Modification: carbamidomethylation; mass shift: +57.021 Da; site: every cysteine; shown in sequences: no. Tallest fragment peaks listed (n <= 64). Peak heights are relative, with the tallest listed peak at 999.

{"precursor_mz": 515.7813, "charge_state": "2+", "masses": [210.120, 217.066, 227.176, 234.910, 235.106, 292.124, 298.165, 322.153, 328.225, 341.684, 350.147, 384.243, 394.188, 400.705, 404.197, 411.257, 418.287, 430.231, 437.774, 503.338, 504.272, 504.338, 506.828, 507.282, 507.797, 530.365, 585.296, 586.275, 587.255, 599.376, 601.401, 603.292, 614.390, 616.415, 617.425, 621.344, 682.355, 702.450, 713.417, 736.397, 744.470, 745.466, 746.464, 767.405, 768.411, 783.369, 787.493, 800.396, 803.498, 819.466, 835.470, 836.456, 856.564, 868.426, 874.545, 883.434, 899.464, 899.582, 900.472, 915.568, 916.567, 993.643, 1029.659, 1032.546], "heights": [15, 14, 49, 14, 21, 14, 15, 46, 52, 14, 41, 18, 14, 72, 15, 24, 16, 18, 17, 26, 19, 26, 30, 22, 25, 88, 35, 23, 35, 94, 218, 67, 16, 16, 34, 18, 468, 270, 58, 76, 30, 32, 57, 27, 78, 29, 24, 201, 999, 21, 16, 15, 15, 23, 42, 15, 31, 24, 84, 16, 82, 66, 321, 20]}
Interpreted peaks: b7^2+ (400.705) | y5 (599.376) | y6 (713.417) | b7-64 (736.397) | b7-17 (783.369) | b7 (800.396) | b8-64 (835.470) | b8 (899.464)
Peptide: GLM[Oxidation]NPGK[hydroxyisobutyryl]VL (40%)

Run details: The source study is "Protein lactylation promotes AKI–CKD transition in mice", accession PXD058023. Material from Mus musculus was analysed. Peptides were generated by digestion with trypsin. Acquired on timsTOF Pro. Charge deconvolution was applied to those fragments whose charge was readable.